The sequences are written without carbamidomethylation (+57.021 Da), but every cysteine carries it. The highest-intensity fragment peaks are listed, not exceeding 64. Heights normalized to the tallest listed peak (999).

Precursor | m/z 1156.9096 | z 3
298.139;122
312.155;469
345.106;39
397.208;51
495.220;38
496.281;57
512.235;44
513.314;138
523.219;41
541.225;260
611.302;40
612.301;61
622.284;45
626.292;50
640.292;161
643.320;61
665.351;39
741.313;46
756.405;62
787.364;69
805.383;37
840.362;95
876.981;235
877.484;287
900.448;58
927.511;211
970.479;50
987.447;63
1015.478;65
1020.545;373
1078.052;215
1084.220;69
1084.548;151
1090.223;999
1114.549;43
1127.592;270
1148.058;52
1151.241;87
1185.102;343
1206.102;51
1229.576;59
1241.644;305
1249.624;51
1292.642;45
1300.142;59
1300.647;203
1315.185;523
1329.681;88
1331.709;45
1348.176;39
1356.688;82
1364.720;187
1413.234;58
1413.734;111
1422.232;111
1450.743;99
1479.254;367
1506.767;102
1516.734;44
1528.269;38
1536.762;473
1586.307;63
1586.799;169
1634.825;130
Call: AEPVDGGDVFLDVDGETPGRLPCTMTLLPGAIR
Match confidence: very strong, 99%
Other possibilities: none found
Molecular formula: C150H242N40O50S2
Calculated mass: 3467.7065 Da
Bonds covered: 17 of 32
Organism: Myxococcus xanthus
Order not fixed by the main ion series: A1-E2, G15-E16, P18-L21, P22-L28, P29-R33
Peaks accounted for: 298.139 -> b3 | 312.155 -> int PVD | 345.106 -> int DGGD | 397.208 -> b4 | 496.281 -> y5-NH3 | 512.235 -> b5 | 513.314 -> y5 | 541.225 -> int PVDGGD | 665.351 -> y12++ | 741.313 -> b8 | 840.362 -> b9 | 876.981 -> y16++ | 877.484 -> y16++ M+1 | 927.511 -> y17++ | 987.447 -> b10 | 1020.545 -> y19++ | 1078.052 -> y20++ | 1090.223 -> y31+++ | 1127.592 -> y21++ | 1151.241 -> parent-NH3+++ | 1185.102 -> y22++ | 1241.644 -> y23++ | 1315.185 -> y24++ | 1329.681 -> y12 | 1364.720 -> y25++ | 1413.234 -> y26-H2O++ | 1413.734 -> y26-NH3++ | 1422.232 -> y26++ | 1450.743 -> y27++ | 1479.254 -> y28++ | 1528.269 -> y29-NH3++ | 1536.762 -> y29++ | 1586.307 -> y30++ | 1586.799 -> y30++ M+1 | 1634.825 -> y31++

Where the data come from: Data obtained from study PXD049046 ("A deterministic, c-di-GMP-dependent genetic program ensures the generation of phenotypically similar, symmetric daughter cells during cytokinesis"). This sample is of Myxococcus xanthus origin. Experimental condition: material: cells; treatment: biotin 100 µM and cephalexin 35 µg/ml; time: 4 h; medium: 1% CTT liquid medium; extract: streptavidin enrichment of biotinylated proteins, on-bead tryptic digest. The protease used was trypsin. Instrument = Orbitrap Exploris 480; fragmentation = HCD.